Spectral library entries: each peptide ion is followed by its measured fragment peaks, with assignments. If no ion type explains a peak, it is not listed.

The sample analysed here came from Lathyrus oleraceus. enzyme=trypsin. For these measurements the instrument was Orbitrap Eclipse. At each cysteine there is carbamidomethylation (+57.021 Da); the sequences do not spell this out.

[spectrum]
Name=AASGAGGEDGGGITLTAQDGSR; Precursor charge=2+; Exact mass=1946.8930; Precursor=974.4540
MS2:
1590.728  13 <y17>
1533.703  7 <y16>
1476.696  8 <y15>
1347.647  30 <y14>
1232.622  42 <y13>
1176.603  30 <y12 13C>
1175.600  22 <y12>
1118.578  27 <y11>
1083.468  6 <b14-H2O>
1062.561  22 <y10 13C>
1061.553  17 <y10>
1000.432  8 <b13>
982.425  9 <b13-H2O>
948.474  100 <y9>
887.350  7 <b12>
869.340  6 <b12-H2O>
851.385  6 <y19-NH3++>
847.427  41 <y8>
787.363  7 <y17-NH3++>
734.342  85 <y7>
716.290  8 <b9>
633.295  51 <y6>
601.253  10 <b8>
583.242  8 <b8-H2O>
562.258  27 <y5>
545.233  6 <y5-NH3>
454.205  8 <b7-H2O>
434.199  24 <y4>
415.193  6 <b6>
397.183  7 <b6-H2O>
359.119  7 <int(GGED)>
358.172  15 <b5>
340.161  8 <b5-H2O>
330.177  11 <a5>
319.172  65 <y3>
287.134  15 <b4>
269.124  11 <b4-H2O>
216.097  6 <int(ASG)>
198.087  6 <int(ASG-H2O)>
175.118  8 <y1>
ID confidence: very high, 99%

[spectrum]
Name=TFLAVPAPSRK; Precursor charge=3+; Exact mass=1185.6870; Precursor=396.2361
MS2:
825.495  6 <y8>
655.388  100 <y6>
638.362  5 <y6-NH3>
558.336  20 <y5>
532.312  4 <b5>
487.299  81 <y4>
470.274  9 <y4-NH3>
433.245  14 <b4>
415.235  4 <b4-H2O>
390.246  6 <y3>
362.208  12 <b3>
341.195  4 <int(PSR)>
332.197  8 <int(FLA)>
328.198  32 <y6++>
284.197  4 <int(LAV)>
249.123  18 <b2>
244.153  11 <y4++>
221.129  85 <a2>
129.102  6 <y1-H2O>
120.081  43 <immonium F>
86.096  88 <immonium L/I>
ID confidence: very high, 99%

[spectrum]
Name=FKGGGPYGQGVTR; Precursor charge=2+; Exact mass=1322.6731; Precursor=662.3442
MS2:
1048.517  100 <b11>
1031.494  2 <b11-NH3>
1030.502  2 <b11-H2O>
991.496  14 <y10>
934.475  9 <y9>
892.429  1 <b9>
877.453  17 <y8>
780.402  3 <y7>
707.356  1 <b7>
679.356  1 <a7>
653.830  3 <prec-NH3++>
653.340  3 <prec-H2O++>
617.336  9 <y6>
588.811  34 <y12++>
580.300  1 <y12-NH3++>
560.316  2 <y5>
447.236  2 <b5>
439.231  2 <y8++>
432.258  4 <y4>
390.214  1 <b4>
333.192  2 <b3>
300.169  1 <y6-H2O++>
276.170  14 <b2>
259.143  3 <b2-NH3>
175.119  4 <y1>
120.081  5 <immonium F>
ID confidence: very high, 99%